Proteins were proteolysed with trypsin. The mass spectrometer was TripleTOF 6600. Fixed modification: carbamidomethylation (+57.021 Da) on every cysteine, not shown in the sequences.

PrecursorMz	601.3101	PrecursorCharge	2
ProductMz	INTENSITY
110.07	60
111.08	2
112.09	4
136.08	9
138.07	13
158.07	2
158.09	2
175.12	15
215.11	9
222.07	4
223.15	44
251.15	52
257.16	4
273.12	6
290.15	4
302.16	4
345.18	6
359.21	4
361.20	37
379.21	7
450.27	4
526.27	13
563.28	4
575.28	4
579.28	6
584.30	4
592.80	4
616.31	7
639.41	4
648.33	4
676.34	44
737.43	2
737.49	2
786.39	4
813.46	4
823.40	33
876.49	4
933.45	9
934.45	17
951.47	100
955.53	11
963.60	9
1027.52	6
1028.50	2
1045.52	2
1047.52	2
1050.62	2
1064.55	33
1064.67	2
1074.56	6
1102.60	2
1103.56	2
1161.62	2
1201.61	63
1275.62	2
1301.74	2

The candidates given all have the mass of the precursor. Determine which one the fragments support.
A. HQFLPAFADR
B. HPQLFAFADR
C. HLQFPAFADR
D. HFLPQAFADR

C. Matching b and y ions: 5 for A, 3 for B, 9 for C and 3 for D.

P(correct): 0.99
Peaks accounted for: [(110.07, "imm. H"), (111.08, "imm. H iso1"), (158.09, "y1-NH3"), (175.12, "y1"), (223.15, "a2"), (251.15, "b2"), (273.12, "y2-NH3"), (290.15, "y2"), (361.20, "b3-H2O"), (379.21, "b3"), (526.27, "b4"), (592.80, "precursor-NH3^2"), (676.34, "y6"), (823.40, "y7"), (933.45, "y8-H2O"), (934.45, "y8-NH3"), (951.47, "y8"), (1047.52, "y9-NH3"), (1064.55, "y9"), (1201.61, "precursor")]